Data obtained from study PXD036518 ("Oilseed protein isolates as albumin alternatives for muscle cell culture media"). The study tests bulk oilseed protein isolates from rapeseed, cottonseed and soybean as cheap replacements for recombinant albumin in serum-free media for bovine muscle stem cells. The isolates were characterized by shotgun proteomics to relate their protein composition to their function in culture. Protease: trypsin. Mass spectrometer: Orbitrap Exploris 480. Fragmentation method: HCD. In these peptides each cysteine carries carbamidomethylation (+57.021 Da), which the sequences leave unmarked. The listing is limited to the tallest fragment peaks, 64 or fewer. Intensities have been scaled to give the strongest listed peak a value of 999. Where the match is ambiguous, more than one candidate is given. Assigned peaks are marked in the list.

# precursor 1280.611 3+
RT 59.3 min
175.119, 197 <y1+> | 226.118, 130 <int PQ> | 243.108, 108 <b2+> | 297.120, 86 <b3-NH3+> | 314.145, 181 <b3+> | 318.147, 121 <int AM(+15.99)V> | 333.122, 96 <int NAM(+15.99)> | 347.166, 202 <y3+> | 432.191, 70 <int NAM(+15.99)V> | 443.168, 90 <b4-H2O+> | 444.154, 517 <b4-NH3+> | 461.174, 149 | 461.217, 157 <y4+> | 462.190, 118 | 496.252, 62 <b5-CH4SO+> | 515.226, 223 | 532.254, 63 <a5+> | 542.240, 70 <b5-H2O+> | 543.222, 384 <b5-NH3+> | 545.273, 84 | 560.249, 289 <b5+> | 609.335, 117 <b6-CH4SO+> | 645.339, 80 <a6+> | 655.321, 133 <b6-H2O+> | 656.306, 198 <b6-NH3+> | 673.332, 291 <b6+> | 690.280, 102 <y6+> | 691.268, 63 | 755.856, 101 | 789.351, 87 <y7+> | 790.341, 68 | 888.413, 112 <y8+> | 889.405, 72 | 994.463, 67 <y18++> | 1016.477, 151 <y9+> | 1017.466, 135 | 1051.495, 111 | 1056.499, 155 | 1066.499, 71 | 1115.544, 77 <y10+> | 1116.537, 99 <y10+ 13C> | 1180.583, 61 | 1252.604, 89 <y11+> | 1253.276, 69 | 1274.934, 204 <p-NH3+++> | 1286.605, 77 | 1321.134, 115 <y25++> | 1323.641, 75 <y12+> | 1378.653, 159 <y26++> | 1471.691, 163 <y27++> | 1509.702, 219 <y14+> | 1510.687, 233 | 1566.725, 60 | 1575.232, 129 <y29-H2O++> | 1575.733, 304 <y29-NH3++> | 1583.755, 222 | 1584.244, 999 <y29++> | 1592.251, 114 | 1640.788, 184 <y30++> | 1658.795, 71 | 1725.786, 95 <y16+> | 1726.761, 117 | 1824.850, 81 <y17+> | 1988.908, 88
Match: QNAM(+15.99)VLPQWN(+0.98)ANANAVLYVTDGEAHVQVVNDNGDR
Reliability: 0.80
Alternative assignments: QNAM(+15.99)VLPQWNANAN(+0.98)AVLYVTDGEAHVQVVNDNGDR - 0.05; QNAM(+15.99)VLPQWNAN(+0.98)ANAVLYVTDGEAHVQVVNDNGDR - 0.05
Observed mass: 3838.811 Da